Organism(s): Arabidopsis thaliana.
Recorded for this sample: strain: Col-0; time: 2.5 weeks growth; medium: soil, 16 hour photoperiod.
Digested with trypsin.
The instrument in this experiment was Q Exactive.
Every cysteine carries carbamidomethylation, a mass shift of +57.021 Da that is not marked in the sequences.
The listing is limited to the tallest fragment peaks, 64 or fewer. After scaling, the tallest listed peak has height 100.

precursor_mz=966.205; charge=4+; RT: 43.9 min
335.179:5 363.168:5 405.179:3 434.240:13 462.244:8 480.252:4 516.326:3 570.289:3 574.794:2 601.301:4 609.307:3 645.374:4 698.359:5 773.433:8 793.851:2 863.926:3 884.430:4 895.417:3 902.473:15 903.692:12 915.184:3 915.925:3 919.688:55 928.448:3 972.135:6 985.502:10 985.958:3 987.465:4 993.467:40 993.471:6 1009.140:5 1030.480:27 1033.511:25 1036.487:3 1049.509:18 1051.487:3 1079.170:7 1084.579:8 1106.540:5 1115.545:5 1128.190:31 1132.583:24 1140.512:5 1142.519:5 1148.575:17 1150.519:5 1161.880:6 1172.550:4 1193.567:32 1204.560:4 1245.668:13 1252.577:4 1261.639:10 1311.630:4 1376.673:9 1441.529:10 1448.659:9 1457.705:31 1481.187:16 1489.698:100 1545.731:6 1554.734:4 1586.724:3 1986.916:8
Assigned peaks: 516.326 (y4), 645.374 (y5), 773.433 (y6), 902.473 (y7), 1033.511 (y8), 1132.583 (y9), 1245.668 (y10), 863.926 (y14(2+)), 928.448 (y15(2+)), 1986.916 (y16), 1489.698 (y24(2+)), 993.467 (y24(3+)), 1079.170 (y26(3+)), 1128.190 (y27(3+)), 1193.567 (y29(3+)), 919.688 (y30(4+)), 480.252 (b5), 884.430 (b8), 1115.545 (y9-17), 1457.705 (y24-64(2+)), 1481.187 (y24-17(2+)), 363.168 (b4-18), 609.307 (b6-18), 405.179 (int(FEQ)), 601.301 (int(PVFEQ)), 698.359 (int(PPVFEQ))
Possible identities:
1) EGPPVFEQPEMTYEKLMEYGNM(+15.99)LVMEQENVKR (favoured)
2) EGPPVFEQPEM(+15.99)TYEKLMEYGNMLVMEQENVKR (outside chance)
3) EGPPVFEQPEMTYEKLMEYGNMLVM(+15.99)EQENVKR (outside chance)
The doubt is over which residue is modified.